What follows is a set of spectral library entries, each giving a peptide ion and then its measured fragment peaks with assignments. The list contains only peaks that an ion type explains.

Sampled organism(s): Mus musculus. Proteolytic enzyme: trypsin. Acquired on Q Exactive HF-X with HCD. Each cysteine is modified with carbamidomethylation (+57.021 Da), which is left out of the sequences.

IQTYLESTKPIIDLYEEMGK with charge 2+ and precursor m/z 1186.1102
129.103,"17" [y(1)-H2O]
130.086,"4" [y(1)-NH3]
136.076,"7" [Y immonium]
147.113,"10" [y(1)]
186.124,"5" [y(2)-H2O]
204.134,"34" [y(2)]
225.124,"7" [b(2)-NH3]
230.114,"6" [internal-QT]
242.150,"43" [b(2)]
259.093,"4" [internal-EE]
265.119,"9" [internal-TY]
277.156,"4" [internal-YL]
325.188,"14" [b(3)-H2O]
335.175,"43" [y(3)]
343.198,"31" [b(3)]
378.202,"11" [internal-TYL]
393.177,"5" [internal-QTY]
406.198,"5" [internal-YLE]
422.157,"7" [internal-YEE]
439.257,"6" [internal-PIID]
446.209,"8" [y(4)-H2O]
464.218,"26" [y(4)]
478.268,"6" [a(4)]
488.251,"20" [b(4)-H2O]
489.237,"13" [b(4)-NH3]
506.262,"21" [b(4)]
507.249,"15" [internal-TYLE]
575.257,"4" [y(5)-H2O]
591.354,"7" [a(5)]
593.260,"24" [y(5)]
601.337,"7" [b(5)-H2O]
602.325,"6" [b(5)-NH3]
619.348,"14" [b(5)]
715.405,"3" [internal-PIIDLY]
730.376,"8" [b(6)-H2O]
748.390,"17" [b(6)]
751.914,"3" [b(13)(2+)]
756.323,"17" [y(6)]
808.448,"3" [b(14)(2+)]
817.411,"6" [b(7)-H2O]
835.421,"5" [b(7)]
869.407,"30" [y(7)]
876.935,"4" [y(15)(2+)]
918.460,"10" [b(8)-H2O]
919.450,"4" [b(8)-NH3]
933.479,"8" [y(16)(2+)]
936.465,"6" [b(8)]
984.434,"18" [y(8)]
1015.014,"14" [y(17)(2+)]
1064.559,"10" [b(9)]
1065.543,"32" [y(18)(2+)]
1097.518,"11" [y(9)]
1121.050,"4" [y(19)-NH3(2+)]
1129.578,"7" [y(19)(2+)]
1161.612,"5" [b(10)]
1177.111,"20" [parent-H2O(2+)]
1274.691,"5" [b(11)]
1289.645,"7" [y(11)-H2O]
1307.658,"100" [y(11)]
1387.783,"6" [b(12)]
1435.754,"19" [y(12)]
1502.814,"11" [b(13)]
1536.808,"11" [y(13)]
1615.896,"4" [b(14)]
1623.840,"23" [y(14)]
1752.880,"12" [y(15)]
Estimated confidence: firm, 99%

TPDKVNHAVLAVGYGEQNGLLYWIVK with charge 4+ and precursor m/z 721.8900
101.071,"21" [Q immonium]
102.055,"25" [E immonium]
110.072,"22" [H immonium]
129.103,"56" [y(1)-H2O]
130.087,"26" [y(1)-NH3]
136.076,"100" [Y immonium]
147.113,"48" [y(1)]
159.091,"34" [W immonium]
228.135,"46" [internal-AVG]
246.181,"33" [y(2)]
341.219,"28" [internal-LAVG]
359.266,"20" [y(3)]
432.223,"28" [b(8)(2+)]
481.756,"34" [b(9)(2+)]
538.300,"40" [b(10)(2+)]
545.339,"25" [y(4)]
573.817,"56" [b(11)(2+)]
623.355,"42" [b(12)(2+)]
651.862,"73" [b(13)(2+)]
708.409,"70" [y(5)]
733.396,"24" [b(14)(2+)]
761.909,"31" [b(15)(2+)]
821.494,"78" [y(6)]
826.427,"25" [b(16)(2+)]
975.985,"20" [b(19)(2+)]
991.601,"39" [y(8)]
1105.641,"31" [y(9)]
Estimated confidence: firm, 99%

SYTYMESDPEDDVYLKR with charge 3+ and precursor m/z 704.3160
104.053,"6" [M immonium]
136.076,"24" [Y immonium]
175.119,"17" [y(1)]
223.108,"100" [a(2)]
233.096,"6" [b(2)-H2O]
251.103,"37" [b(2)]
303.215,"6" [y(2)]
334.140,"18" [b(3)-H2O]
342.130,"5" [internal-DPE]
352.153,"22" [b(3)]
396.158,"4" [internal-TYM]
416.298,"6" [y(3)]
424.155,"5" [internal-YME]
457.158,"5" [internal-DPED]
463.149,"9" [internal-MESD]
497.203,"8" [b(4)-H2O]
567.793,"54" [y(9)(2+)]
579.362,"12" [y(4)]
625.308,"7" [y(10)(2+)]
668.823,"14" [y(11)(2+)]
678.433,"9" [y(5)]
724.339,"10" [y(12)-H2O(2+)]
733.345,"16" [y(12)(2+)]
793.459,"11" [y(6)]
798.865,"30" [y(13)(2+)]
880.397,"13" [y(14)(2+)]
908.485,"12" [y(7)]
930.919,"12" [y(15)(2+)]
931.421,"15" [y(15)(2+) M+1]
959.339,"4" [b(8)-H2O]
1134.580,"42" [y(9)]
1249.608,"6" [y(10)]
1336.643,"8" [y(11)]
1465.676,"4" [y(12)]
Estimated confidence: firm, 99%

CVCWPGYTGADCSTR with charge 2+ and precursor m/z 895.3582
133.044,"12" [a(1)]
136.076,"2" [Y immonium]
159.092,"2" [W immonium]
175.119,"4" [y(1)]
232.112,"23" [a(2)]
260.107,"21" [b(2)]
319.123,"13" [internal-CW-CO]
347.117,"11" [internal-CW]
392.142,"5" [a(3)]
402.130,"2" [b(3)-H2O]
420.137,"57" [b(3)]
523.229,"8" [y(4)]
578.225,"7" [a(4)]
592.755,"10" [y(11)(2+)]
606.215,"4" [b(4)]
638.255,"3" [y(5)]
685.797,"3" [y(12)(2+)]
766.315,"6" [y(7)]
867.357,"11" [y(8)]
1030.421,"5" [y(9)]
1087.447,"9" [y(10)]
1166.482,"3" [y(11)-H2O]
1167.469,"3" [y(11)-NH3]
1184.501,"100" [y(11)]
1370.570,"11" [y(12)]
1530.597,"5" [y(13)]
Estimated confidence: firm, 99%

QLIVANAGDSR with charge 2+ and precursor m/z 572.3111
101.072,"43" [a(1)]
175.118,"15" [y(1)]
214.155,"57" [a(2)]
224.140,"35" [b(2)-H2O]
225.122,"8" [b(2)-NH3]
242.150,"45" [b(2)]
262.151,"69" [y(2)]
337.223,"18" [b(3)-H2O]
338.207,"32" [b(3)-NH3]
355.234,"31" [b(3)]
434.201,"16" [y(4)]
436.291,"8" [b(4)-H2O]
437.278,"16" [b(4)-NH3]
505.239,"19" [y(5)]
563.305,"68" [parent-H2O(2+)]
563.798,"59" [parent-NH3(2+)]
619.280,"50" [y(6)]
690.317,"100" [y(7)]
789.386,"99" [y(8)]
864.458,"10" [b(9)-H2O]
902.470,"81" [y(9)]
Estimated confidence: firm, 99%